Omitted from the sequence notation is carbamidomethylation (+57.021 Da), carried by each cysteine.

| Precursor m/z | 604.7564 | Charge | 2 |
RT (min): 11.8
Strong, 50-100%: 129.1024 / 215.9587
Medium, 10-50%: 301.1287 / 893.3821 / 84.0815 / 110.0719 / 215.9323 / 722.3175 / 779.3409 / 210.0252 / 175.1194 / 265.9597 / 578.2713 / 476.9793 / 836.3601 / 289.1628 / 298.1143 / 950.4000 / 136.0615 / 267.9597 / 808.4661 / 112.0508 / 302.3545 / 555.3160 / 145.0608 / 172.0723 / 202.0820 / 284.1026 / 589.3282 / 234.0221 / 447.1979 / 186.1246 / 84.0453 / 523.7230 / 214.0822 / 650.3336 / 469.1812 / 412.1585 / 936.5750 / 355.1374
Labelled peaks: {"y1": 175.12, "y3": 289.16, "y5": 578.27, "y7": 722.32, "y8": 779.34, "y9": 836.36, "y10": 893.38, "y10 2+": 447.20, "y11": 950.40, "b2": 145.06, "b3": 202.08, "y13-H2O 2+": 523.72, "b5-H2O": 298.11, "b6-H2O": 355.14, "b7-H2O": 412.16, "b8-H2O": 469.18, "internal GGG": 172.07}
Peptide call: SGGGGGGGGSSW[+15.9949]GGR - 70%
Neutral mass: 1207.498 Da

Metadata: The biological source of the sample is Homo sapiens. Enzyme used for proteolysis: trypsin.